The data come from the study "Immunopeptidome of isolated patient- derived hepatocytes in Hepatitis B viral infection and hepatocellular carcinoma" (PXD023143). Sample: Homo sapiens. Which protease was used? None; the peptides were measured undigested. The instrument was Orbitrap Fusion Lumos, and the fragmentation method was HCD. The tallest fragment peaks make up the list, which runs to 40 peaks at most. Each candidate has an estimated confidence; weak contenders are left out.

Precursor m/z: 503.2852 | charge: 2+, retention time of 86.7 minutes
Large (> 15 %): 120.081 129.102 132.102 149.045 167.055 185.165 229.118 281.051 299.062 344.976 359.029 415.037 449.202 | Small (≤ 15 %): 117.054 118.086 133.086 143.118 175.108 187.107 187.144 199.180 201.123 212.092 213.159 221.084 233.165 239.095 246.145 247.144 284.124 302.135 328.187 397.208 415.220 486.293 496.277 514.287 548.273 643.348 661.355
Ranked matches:
  IVDSVFVNL (99%)
Mods: none
Chemical formula: C47H76N10O14
Precursor mass error: +1.6 ppm
Explained intensity: 33%
Bond coverage: 7 of 8
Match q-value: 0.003
Taxon: Homo sapiens
Precursor neutral mass: 1004.556 Da
Order not shown by the fragments: I1-V2
Matched peaks:
mz,ion
120.081,immonium F
132.102,y1
185.165,a2
213.159,b2
229.118,y2-NH3
246.145,y2
284.124,int. VDS-H2O
302.135,int. VDS
328.187,b3
397.208,b4-H2O
415.220,b4
449.202,int. DSVF
486.293,a5
496.277,b5-H2O
514.287,b5
643.348,b6-H2O
661.355,b6